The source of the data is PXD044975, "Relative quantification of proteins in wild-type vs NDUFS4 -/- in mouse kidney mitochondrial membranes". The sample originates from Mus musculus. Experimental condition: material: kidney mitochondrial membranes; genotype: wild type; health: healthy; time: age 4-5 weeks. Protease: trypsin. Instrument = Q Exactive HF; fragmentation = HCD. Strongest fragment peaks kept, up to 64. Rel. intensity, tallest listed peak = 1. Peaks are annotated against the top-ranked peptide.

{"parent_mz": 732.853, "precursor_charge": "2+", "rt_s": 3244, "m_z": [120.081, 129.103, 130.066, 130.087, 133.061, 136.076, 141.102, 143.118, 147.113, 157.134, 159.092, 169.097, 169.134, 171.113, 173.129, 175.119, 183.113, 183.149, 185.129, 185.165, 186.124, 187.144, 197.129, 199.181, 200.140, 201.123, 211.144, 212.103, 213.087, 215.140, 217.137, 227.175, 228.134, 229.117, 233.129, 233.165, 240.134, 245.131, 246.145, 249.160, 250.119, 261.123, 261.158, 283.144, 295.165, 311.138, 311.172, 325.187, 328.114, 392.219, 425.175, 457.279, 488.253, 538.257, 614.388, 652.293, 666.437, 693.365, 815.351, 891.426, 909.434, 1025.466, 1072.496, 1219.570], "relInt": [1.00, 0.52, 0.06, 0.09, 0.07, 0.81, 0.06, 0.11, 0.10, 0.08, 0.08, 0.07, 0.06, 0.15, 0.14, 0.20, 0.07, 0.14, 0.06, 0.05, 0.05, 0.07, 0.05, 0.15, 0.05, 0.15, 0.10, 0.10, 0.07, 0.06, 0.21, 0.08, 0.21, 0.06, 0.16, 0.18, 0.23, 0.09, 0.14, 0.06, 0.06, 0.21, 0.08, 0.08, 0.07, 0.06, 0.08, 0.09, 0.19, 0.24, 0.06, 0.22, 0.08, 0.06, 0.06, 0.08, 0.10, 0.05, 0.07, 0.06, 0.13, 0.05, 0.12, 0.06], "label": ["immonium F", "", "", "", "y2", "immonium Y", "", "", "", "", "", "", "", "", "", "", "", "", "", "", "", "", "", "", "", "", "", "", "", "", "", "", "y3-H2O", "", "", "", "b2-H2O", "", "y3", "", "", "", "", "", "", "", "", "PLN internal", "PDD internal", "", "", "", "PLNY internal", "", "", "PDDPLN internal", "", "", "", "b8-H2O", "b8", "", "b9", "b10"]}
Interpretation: EKPDDPLNYFIGG
Confidence: 70%
Close rivals: none of these, 30%
Measured neutral mass: 1463.691 Da